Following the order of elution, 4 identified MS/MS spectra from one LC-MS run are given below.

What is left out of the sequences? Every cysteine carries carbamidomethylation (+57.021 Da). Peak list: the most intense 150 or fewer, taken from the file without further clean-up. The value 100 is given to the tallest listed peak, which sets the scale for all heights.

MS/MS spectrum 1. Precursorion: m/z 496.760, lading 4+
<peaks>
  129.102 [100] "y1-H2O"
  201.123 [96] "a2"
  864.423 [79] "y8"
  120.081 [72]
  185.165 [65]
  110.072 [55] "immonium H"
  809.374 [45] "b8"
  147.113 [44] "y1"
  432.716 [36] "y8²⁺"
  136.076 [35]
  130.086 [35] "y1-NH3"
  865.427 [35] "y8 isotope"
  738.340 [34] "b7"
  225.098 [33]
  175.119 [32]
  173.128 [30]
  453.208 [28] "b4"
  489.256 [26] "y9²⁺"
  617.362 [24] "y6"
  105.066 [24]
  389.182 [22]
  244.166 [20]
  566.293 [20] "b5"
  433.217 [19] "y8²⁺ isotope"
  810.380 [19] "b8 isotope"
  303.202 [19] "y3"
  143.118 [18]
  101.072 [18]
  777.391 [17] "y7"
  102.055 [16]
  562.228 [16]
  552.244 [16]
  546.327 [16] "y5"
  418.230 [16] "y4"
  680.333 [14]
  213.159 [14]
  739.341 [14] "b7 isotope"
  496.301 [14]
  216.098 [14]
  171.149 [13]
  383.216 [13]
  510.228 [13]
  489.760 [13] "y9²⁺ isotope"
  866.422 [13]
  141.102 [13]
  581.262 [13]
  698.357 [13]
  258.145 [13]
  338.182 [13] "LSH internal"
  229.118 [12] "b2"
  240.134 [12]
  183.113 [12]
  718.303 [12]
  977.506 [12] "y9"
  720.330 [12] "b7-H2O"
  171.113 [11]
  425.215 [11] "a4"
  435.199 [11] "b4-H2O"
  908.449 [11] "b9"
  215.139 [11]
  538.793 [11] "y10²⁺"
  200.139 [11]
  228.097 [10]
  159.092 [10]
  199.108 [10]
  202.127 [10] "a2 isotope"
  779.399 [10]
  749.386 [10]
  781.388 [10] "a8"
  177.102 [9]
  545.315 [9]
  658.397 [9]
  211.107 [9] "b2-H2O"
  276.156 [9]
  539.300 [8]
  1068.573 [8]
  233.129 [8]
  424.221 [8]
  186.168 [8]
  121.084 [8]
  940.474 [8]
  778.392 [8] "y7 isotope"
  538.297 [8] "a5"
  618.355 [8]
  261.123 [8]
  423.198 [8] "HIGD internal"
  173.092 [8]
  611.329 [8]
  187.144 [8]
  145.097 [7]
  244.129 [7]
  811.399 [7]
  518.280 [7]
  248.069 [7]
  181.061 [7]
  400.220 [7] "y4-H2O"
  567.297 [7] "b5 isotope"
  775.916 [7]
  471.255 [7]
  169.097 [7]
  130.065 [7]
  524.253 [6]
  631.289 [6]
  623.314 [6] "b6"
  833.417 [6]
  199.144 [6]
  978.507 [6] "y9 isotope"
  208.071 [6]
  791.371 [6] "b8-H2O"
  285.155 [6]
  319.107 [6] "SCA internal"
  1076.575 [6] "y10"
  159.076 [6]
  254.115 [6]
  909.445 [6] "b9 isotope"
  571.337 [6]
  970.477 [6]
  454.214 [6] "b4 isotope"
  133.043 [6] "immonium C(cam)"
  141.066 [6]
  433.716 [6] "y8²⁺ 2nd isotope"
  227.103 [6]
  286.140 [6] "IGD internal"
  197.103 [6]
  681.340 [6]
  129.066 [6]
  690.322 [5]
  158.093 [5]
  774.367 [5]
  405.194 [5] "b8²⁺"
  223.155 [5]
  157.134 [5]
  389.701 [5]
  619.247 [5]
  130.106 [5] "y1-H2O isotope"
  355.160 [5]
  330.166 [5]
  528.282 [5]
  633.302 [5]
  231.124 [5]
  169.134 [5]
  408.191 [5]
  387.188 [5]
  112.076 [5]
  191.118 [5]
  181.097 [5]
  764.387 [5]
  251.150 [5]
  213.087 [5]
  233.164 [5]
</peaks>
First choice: DLSHIGDAVVISCAKDGVK
Assignment confidence: confident
Other possibilities: none close
Taxon: Homo sapiens
Residues the ladder does not order: D1-L2, S3-H4, G17-V18

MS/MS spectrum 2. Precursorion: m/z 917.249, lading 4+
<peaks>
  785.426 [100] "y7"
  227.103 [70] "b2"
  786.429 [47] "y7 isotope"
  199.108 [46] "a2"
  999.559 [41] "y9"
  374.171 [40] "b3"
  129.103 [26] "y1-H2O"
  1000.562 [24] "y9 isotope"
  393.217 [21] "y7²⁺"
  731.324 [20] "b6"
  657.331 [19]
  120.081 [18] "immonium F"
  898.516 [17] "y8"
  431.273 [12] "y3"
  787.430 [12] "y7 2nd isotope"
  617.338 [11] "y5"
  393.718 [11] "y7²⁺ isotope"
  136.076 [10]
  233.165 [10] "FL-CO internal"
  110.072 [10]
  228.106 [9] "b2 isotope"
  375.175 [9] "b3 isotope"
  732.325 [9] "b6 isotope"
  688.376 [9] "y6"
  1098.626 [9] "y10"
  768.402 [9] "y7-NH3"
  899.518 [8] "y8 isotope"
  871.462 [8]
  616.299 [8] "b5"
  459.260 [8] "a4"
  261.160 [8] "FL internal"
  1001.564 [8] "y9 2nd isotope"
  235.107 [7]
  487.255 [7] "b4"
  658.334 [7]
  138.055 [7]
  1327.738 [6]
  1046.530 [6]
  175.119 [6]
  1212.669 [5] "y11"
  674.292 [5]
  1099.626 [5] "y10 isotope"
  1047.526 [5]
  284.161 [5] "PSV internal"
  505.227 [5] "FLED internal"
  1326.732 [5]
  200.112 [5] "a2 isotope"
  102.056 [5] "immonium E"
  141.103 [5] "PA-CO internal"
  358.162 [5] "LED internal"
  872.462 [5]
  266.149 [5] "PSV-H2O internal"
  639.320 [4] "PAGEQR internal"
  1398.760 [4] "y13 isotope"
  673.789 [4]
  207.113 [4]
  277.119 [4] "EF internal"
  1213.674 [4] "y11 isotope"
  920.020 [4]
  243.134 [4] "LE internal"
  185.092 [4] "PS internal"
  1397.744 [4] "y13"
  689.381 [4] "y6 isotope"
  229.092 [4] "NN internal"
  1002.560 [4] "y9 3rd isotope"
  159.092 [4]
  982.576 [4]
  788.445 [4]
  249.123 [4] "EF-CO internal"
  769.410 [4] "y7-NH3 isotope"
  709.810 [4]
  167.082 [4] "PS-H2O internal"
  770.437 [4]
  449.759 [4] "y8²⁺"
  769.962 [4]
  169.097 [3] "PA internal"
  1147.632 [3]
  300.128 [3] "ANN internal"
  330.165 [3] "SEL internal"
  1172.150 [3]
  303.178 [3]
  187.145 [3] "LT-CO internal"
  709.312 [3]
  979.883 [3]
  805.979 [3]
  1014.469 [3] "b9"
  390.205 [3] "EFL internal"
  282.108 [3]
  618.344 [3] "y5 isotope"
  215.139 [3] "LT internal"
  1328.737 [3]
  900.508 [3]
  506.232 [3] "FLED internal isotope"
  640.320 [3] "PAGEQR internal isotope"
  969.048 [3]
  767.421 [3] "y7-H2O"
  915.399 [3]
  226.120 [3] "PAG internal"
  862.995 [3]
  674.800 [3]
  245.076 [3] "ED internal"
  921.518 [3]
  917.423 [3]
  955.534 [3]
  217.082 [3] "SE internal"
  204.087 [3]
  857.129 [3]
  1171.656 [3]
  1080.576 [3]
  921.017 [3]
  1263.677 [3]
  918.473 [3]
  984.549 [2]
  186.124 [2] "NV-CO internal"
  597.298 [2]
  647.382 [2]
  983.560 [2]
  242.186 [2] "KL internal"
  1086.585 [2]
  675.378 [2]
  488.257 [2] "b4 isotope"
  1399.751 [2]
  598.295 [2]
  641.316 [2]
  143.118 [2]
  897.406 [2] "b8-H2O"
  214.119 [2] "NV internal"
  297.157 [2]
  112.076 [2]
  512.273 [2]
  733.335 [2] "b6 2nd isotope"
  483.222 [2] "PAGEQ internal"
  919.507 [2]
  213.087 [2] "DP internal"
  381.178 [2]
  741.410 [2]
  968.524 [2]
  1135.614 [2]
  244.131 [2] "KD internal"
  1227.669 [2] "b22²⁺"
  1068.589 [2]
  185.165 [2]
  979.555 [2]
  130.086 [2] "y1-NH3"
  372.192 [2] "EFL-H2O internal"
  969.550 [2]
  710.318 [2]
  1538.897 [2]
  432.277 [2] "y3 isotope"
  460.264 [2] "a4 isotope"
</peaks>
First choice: PEFLEDPSVLTKDKLKSELVANNVTLPAGEQRK
Assignment confidence: confident
Other possibilities: none close
Taxon: Homo sapiens
Residues the ladder does not order: P1-E2, P7-V9, L10-V20, A21-N22, G29-E30, Q31-K33

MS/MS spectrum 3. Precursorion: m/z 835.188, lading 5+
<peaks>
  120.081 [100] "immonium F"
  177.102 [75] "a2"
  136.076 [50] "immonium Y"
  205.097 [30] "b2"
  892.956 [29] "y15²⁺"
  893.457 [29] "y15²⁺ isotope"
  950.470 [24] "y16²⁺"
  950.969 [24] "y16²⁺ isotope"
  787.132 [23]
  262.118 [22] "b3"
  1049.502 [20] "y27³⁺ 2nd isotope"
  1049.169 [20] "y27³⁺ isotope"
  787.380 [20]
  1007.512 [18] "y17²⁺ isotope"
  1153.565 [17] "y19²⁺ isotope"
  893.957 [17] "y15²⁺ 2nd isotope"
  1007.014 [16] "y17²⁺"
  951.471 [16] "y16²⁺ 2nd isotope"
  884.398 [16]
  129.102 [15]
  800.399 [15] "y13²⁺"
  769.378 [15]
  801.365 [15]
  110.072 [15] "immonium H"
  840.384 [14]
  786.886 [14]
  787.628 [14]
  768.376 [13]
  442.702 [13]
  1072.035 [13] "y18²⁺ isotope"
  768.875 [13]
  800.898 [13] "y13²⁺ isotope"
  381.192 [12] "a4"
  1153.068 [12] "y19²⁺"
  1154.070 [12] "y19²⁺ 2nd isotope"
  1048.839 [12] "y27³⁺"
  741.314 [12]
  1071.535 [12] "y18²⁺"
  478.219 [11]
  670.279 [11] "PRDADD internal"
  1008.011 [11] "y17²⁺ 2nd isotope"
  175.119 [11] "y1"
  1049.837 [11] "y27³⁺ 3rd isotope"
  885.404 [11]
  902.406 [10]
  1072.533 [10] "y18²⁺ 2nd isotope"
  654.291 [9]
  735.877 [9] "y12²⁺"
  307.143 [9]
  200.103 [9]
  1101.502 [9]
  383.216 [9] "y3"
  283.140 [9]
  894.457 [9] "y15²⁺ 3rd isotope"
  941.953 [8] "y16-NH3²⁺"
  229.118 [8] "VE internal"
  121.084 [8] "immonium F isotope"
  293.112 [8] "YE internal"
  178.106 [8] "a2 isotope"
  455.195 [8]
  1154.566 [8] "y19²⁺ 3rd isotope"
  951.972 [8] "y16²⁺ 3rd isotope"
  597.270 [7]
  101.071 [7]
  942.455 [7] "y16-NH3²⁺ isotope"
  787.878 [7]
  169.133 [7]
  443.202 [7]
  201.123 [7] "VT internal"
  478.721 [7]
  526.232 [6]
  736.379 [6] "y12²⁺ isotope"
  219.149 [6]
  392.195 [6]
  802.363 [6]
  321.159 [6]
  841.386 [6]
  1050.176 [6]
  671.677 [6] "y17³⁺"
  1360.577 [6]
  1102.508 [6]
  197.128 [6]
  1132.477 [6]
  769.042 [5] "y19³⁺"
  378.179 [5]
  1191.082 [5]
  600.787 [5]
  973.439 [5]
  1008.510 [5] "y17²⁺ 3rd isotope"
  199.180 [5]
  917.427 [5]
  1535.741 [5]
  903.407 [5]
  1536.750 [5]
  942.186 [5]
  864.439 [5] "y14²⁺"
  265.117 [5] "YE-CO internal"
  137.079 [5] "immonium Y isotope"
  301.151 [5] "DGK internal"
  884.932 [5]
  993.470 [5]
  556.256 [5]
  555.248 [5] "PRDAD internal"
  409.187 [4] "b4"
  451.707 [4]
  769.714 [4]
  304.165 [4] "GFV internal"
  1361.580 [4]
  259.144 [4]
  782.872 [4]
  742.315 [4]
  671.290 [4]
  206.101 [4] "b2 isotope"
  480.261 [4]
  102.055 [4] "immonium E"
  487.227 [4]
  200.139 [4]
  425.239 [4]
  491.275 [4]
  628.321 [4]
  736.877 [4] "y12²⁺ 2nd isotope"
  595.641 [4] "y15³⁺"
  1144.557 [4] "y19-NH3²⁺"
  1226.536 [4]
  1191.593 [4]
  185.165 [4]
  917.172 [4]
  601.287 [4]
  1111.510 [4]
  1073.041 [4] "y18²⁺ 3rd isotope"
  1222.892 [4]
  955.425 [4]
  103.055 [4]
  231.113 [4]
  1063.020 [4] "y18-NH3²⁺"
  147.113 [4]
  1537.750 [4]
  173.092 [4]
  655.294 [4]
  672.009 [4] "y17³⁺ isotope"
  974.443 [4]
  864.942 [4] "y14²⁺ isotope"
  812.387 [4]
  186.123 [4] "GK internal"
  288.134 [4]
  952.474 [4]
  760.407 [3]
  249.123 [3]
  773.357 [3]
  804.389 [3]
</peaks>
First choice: GFGFVEFEDPRDADDAVYELDGKELCSERVTIEHAR
Assignment confidence: probable
Other possibilities: none close
Taxon: Homo sapiens
Residues the ladder does not order: G1-F2, V5-D9, P10-V17, L25-E33, H34-A35

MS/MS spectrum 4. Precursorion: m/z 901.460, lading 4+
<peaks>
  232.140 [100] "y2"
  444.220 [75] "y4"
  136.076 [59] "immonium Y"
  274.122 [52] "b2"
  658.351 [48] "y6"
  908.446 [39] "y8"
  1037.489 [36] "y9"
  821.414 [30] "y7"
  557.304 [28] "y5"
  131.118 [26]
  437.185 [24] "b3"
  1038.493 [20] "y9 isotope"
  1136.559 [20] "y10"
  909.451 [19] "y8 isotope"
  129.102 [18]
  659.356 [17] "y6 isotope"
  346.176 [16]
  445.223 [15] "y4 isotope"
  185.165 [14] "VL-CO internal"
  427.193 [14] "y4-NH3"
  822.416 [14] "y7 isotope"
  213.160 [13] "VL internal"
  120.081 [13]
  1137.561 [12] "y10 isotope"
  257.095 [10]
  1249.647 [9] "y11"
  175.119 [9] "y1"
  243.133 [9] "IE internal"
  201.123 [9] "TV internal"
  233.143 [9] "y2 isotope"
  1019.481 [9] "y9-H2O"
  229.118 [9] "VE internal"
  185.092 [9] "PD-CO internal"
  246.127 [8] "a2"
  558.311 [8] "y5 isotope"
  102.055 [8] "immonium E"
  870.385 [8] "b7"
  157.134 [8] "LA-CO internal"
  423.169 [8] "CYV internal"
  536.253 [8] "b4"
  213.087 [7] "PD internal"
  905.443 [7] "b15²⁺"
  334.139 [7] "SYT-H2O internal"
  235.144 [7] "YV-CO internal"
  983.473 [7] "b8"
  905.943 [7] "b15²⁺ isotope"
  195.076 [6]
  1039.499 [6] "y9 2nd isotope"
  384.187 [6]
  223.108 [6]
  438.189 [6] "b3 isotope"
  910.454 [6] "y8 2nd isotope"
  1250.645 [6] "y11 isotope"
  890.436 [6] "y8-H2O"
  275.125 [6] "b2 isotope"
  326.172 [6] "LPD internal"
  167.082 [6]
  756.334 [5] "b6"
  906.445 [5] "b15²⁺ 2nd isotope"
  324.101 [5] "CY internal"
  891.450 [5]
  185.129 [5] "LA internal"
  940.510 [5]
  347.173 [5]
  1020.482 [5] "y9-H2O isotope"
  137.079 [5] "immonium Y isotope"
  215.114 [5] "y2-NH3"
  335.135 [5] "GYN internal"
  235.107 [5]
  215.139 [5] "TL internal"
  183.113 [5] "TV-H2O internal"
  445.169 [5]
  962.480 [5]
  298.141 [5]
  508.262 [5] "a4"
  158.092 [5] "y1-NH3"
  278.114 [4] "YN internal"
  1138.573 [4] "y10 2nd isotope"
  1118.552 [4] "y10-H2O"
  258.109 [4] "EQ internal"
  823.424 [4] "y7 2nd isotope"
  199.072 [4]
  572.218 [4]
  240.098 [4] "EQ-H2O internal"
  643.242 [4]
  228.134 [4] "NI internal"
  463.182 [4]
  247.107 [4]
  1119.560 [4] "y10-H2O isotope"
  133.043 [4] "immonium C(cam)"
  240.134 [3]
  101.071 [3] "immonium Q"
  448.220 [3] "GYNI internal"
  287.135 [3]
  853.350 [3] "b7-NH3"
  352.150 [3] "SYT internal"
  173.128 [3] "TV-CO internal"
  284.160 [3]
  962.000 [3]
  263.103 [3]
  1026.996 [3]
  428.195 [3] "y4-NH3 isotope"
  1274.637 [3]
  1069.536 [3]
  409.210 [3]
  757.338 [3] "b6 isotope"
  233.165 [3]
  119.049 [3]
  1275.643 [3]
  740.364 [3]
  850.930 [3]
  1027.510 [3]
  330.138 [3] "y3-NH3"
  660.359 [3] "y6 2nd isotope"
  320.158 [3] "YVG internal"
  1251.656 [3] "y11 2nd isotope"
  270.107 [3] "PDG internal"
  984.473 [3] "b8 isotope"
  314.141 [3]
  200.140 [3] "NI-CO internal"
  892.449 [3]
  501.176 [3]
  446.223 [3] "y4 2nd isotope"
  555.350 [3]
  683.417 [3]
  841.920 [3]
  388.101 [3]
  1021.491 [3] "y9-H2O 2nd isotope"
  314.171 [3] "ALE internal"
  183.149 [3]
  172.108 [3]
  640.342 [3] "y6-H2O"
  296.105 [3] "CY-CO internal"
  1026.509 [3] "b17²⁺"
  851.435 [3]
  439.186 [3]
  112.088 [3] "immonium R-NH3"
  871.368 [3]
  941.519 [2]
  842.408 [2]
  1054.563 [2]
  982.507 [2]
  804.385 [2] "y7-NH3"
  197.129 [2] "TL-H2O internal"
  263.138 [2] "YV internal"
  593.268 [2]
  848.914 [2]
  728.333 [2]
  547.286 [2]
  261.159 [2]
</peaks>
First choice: LCYVGYNIEQEQKLALETTVLVESYTLPDGR with an M+1 precursor
Assignment confidence: probable
Other possibilities: none close
Taxon: Homo sapiens
Residues the ladder does not order: L1-C2, G5-Y6, E9-A15, L16-E17, T18-V20, P28-D29

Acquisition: The sample material stems from Homo sapiens. Sample conditions: material: peripheral blood mononuclear cells; treatment: inflammatory stimulation; extract: nuclear proteins; method: Q Exactive LC-MS/MS. Proteolysis: trypsin. Note that fragmentation was by HCD.